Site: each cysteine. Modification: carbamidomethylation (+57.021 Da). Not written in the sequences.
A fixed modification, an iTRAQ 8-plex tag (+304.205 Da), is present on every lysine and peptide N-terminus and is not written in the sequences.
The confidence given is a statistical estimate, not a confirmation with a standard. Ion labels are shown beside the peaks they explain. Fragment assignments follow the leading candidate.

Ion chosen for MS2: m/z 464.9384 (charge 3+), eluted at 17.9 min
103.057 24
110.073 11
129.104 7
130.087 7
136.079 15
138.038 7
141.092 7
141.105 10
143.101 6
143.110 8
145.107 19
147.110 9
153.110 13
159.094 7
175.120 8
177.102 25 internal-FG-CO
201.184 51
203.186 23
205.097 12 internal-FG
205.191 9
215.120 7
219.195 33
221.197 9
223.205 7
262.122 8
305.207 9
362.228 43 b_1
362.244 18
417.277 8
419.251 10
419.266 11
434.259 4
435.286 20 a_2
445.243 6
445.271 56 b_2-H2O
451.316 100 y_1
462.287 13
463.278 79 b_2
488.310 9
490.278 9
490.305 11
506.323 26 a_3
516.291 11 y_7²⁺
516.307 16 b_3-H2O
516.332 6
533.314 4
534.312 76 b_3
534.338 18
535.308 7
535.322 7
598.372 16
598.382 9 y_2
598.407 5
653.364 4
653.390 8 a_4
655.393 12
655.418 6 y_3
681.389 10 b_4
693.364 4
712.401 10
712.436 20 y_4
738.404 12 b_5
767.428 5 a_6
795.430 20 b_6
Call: GTAFGGFK (99%)
Mods: only the fixed ones | Formula: C51[13C]14H101N15[15N]2O16 | Theoretical neutral mass: 1391.8023 Da | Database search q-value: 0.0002 | Observed mass: 1391.793 Da | Order not fixed by the main ion series: none

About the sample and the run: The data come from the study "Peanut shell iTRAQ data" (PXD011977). Sample organism: Arachis hypogaea. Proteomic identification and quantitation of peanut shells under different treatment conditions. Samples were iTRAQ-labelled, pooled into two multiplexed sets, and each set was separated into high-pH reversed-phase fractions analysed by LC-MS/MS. Cleavage enzyme: trypsin. Which instrument? TripleTOF 5600.